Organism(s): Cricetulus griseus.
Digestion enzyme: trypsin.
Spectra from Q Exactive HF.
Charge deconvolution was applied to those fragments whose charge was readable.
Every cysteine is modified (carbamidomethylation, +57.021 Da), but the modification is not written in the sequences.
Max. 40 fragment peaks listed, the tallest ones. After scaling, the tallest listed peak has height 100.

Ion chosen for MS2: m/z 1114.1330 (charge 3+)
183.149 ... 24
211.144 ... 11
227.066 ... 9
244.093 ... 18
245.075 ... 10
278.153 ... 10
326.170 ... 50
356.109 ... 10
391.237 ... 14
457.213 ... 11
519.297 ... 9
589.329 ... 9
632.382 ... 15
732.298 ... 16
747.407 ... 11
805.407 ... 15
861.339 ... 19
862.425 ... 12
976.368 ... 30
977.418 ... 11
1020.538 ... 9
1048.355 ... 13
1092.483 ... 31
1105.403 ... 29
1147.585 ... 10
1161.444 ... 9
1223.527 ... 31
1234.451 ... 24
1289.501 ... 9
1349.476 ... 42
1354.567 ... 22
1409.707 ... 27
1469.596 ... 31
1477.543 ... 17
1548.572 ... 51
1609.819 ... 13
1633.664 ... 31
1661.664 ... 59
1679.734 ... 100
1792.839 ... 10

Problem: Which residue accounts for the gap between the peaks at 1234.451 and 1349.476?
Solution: The gap is 115.025, which matches aspartate (D), residue mass 115.027.

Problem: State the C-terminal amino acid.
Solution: It is lysine (K).

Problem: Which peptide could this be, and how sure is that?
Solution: GMEREEEDEEDQALPLDMMDDDDLQLMK
ID confidence: firm, 99%
Lower-ranked matches: none found

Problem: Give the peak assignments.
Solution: 183.149 internal LP-CO, 211.144 internal LP, 227.066 internal ED-H2O, 244.093 internal DQ, 245.075 internal ED, 278.153 y2, 326.170 internal PLD, 391.237 y3, 457.213 internal PLDM, 519.297 y4, 632.382 y5, 732.298 b6, 747.407 y6, 861.339 b7, 976.368 b8, 1092.483 y9, 1105.403 b9, 1223.527 y10, 1234.451 b10, 1349.476 b11, 1354.567 y11, 1469.596 y12, 1477.543 b12, 1548.572 b13, 1633.664 y27-NH3^2, 1661.664 b14, 1679.734 y14

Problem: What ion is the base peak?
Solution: Peak at m/z 1679.734, assigned y14: the last 14 residues (PLDMMDDDDLQLMK), charge 1+.

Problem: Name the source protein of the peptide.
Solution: Nucleolar complex protein 3 homolog (NOC3L, Q91Y26), residues 75 to 102 (shared; other genes: 3).